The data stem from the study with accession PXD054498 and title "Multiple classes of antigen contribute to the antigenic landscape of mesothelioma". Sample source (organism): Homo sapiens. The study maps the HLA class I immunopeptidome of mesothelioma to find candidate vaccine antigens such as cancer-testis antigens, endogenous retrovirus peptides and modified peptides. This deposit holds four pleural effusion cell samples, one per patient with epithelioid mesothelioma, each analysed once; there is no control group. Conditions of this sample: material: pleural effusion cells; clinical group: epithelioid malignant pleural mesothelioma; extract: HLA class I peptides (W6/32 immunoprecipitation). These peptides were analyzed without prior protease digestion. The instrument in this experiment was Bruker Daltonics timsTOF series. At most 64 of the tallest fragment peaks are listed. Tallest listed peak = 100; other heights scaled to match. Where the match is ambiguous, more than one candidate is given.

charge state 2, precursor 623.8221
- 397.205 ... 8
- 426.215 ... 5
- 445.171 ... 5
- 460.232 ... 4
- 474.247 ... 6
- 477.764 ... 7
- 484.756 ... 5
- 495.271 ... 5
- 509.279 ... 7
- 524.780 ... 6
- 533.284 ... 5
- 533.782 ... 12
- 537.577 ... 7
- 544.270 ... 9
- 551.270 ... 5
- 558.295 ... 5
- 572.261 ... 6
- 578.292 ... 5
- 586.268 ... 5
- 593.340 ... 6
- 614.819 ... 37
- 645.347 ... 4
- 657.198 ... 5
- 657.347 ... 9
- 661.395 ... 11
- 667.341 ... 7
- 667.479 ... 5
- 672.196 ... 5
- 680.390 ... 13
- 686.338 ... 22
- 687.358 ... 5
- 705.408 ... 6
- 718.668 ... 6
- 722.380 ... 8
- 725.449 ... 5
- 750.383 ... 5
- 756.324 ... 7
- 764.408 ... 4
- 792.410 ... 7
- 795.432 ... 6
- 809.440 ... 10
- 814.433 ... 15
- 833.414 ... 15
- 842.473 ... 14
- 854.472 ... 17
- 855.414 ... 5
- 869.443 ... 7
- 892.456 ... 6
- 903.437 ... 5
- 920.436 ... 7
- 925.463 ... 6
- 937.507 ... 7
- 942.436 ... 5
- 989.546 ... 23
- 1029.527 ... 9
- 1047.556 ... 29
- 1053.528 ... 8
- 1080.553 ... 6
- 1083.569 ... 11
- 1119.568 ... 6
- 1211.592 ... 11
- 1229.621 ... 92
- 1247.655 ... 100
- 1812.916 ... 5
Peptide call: QEFGKLFSKY (99%)
PTMs: none
Precursor mass error: -7.8 ppm
Matched intensity: 28%
From protein: Protein MEMO1 (MEMO1, Q9Y316)
Residues: 167-176
Species: Homo sapiens
Residues the ladder does not order: Q1-E2, G4-K5, S8-K9
Peak annotations:
- 397.205 ... 8 "y3"
- 426.215 ... 5 "?"
- 445.171 ... 5 "b4-NH3"
- 460.232 ... 4 "b8-H2O^2+"
- 474.247 ... 6 "?"
- 477.764 ... 7 "?"
- 484.756 ... 5 "?"
- 495.271 ... 5 "y8^2+"
- 509.279 ... 7 "?"
- 524.780 ... 6 "b9-NH3^2+"
- 533.284 ... 5 "b9^2+"
- 533.782 ... 12 "?"
- 537.577 ... 7 "?"
- 544.270 ... 9 "y4"
- 551.270 ... 5 "y9-NH3^2+"
- 558.295 ... 5 "?"
- 572.261 ... 6 "?"
- 578.292 ... 5 "?"
- 586.268 ... 5 "?"
- 593.340 ... 6 "?"
- 614.819 ... 37 "p-H2O^2+"
- 645.347 ... 4 "?"
- 657.198 ... 5 "?"
- 657.347 ... 9 "y5"
- 661.395 ... 11 "?"
- 667.341 ... 7 "?"
- 667.479 ... 5 "?"
- 672.196 ... 5 "?"
- 680.390 ... 13 "?"
- 686.338 ... 22 "b6-NH3"
- 687.358 ... 5 "?"
- 705.408 ... 6 "?"
- 718.668 ... 6 "?"
- 722.380 ... 8 "?"
- 725.449 ... 5 "?"
- 750.383 ... 5 "?"
- 756.324 ... 7 "?"
- 764.408 ... 4 "?"
- 792.410 ... 7 "?"
- 795.432 ... 6 "?"
- 809.440 ... 10 "?"
- 814.433 ... 15 "?"
- 833.414 ... 15 "b7-NH3"
- 842.473 ... 14 "y7"
- 854.472 ... 17 "?"
- 855.414 ... 5 "?"
- 869.443 ... 7 "?"
- 892.456 ... 6 "?"
- 903.437 ... 5 "?"
- 920.436 ... 7 "b8-NH3"
- 925.463 ... 6 "?"
- 937.507 ... 7 "?"
- 942.436 ... 5 "?"
- 989.546 ... 23 "y8"
- 1029.527 ... 9 "?"
- 1047.556 ... 29 "b9-H2O"
- 1053.528 ... 8 "?"
- 1080.553 ... 6 "?"
- 1083.569 ... 11 "?"
- 1119.568 ... 6 "?"
- 1211.592 ... 11 "?"
- 1229.621 ... 92 "?"
- 1247.655 ... 100 "?"
- 1812.916 ... 5 "?"